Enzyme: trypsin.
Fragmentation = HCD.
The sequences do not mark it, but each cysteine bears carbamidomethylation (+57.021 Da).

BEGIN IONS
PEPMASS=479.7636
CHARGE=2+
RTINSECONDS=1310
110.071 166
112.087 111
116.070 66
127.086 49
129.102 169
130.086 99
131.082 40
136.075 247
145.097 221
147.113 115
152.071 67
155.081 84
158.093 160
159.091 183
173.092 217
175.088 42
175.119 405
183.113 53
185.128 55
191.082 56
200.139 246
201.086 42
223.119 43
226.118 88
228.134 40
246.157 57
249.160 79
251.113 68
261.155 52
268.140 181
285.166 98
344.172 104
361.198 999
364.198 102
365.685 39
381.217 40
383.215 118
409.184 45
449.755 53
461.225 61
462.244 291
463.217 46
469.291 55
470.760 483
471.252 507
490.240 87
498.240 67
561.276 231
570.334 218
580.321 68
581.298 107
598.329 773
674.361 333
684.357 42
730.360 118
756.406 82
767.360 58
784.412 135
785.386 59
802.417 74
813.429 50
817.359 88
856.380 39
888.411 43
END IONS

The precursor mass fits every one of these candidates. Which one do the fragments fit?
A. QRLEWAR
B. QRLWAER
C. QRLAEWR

C
Matched b and y fragment ions: 6 for A, 5 for B and 9 for C.

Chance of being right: 0.99
Fragment assignments: immonium R-17 (112.09), y1-17 (158.09), immonium W (159.09), internal AE-28 (173.09), y1 (175.12), internal LA (185.13), internal AE (201.09), b2-17 (268.14), b2 (285.17), y2-17 (344.17), y2 (361.20), b4 (469.29), precursor-18(2+) (470.76), precursor-17(2+) (471.25), y3 (490.24), y4 (561.28), a5 (570.33), b5-18 (580.32), b5-17 (581.30), b5 (598.33), y5 (674.36), b6 (784.41), y6-17 (813.43)